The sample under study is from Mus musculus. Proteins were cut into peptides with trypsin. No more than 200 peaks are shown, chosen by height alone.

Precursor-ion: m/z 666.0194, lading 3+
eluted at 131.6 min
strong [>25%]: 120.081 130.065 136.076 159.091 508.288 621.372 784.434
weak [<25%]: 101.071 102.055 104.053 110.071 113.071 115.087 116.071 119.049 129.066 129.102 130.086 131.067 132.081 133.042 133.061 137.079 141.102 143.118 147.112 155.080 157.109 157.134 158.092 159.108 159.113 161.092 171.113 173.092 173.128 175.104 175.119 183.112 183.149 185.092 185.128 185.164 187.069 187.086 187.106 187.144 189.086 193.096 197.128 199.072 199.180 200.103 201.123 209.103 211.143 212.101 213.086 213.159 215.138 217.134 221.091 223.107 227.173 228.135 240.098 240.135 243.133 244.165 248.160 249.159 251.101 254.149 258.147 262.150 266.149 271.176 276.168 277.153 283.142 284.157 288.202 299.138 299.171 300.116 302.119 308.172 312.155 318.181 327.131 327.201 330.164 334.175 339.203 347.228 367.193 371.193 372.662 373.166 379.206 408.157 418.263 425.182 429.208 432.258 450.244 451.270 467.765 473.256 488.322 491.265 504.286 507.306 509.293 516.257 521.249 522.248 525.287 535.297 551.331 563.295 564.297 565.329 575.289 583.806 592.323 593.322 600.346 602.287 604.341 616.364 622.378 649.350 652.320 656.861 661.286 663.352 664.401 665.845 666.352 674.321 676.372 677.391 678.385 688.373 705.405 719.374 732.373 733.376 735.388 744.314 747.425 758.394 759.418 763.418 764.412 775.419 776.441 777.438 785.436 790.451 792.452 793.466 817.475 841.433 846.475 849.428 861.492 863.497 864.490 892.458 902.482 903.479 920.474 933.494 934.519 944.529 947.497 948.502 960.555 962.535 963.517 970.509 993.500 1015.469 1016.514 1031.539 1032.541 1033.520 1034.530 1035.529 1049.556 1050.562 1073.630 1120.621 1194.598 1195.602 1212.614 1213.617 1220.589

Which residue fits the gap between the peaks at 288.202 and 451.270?
The difference is 163.068, which corresponds to tyrosine (Y), residue mass 163.063.

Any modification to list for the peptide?
No modifications to list.

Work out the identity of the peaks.
mz,ion
175.12,y1 +R
288.20,y2 +L
451.27,y3 +Y
508.29,y4 +G
621.37,y5 +I
784.43,y6 +Y
947.50,y7 +Y
1034.53,y8 +S
228.14,b2 +LN
327.20,b3 +V
535.30,b5 +AH
592.32,b6 +G
705.41,b7 +L
776.44,b8 +A
1049.56,b10 +WS
525.29,b10^2
1212.61,b11 +Y
157.11,y1-H2O
158.09,y1-NH3
271.18,y2-NH3
491.27,y4-NH3
604.34,y5-NH3
1016.51,y8-H2O
602.29,y9-NH3^2
575.29,b6-NH3
688.37,b7-NH3
759.42,b8-NH3
473.26,b9-NH3^2
1031.54,b10-H2O
1194.60,b11-H2O
507.31,a5
143.12,VA-CO internal
157.13,LA-CO internal
171.11,VA internal
185.13,LA internal
193.10,GY-CO internal
209.10,AH internal
221.09,GY internal
223.11,SY-CO internal
249.16,YI-CO internal
251.10,SY internal
277.15,YI internal
299.14,YY-CO internal
308.17,VAH internal
327.13,YY internal
334.18,YIG internal
110.07,H immonium
136.08,Y immonium
159.09,W immonium
137.08,Y immonium iso1
509.29,y4 iso1
593.32,b6 iso1
622.38,y5 iso1
777.44,b8 iso1
785.44,y6 iso1
948.50,y7 iso1
1032.54,b10-H2O iso1
1035.53,y8 iso1
1050.56,b10 iso1
1195.60,b11-H2O iso1
1213.62,b11 iso1

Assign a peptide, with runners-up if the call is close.
- LNVAHGLAWSYYIGYLR - 99%
Likely also present: QEIVALLNAFGR, charge 2, m/z 665.88; its peaks: b3 371.19, y3 379.21, y4 450.24, y8 861.49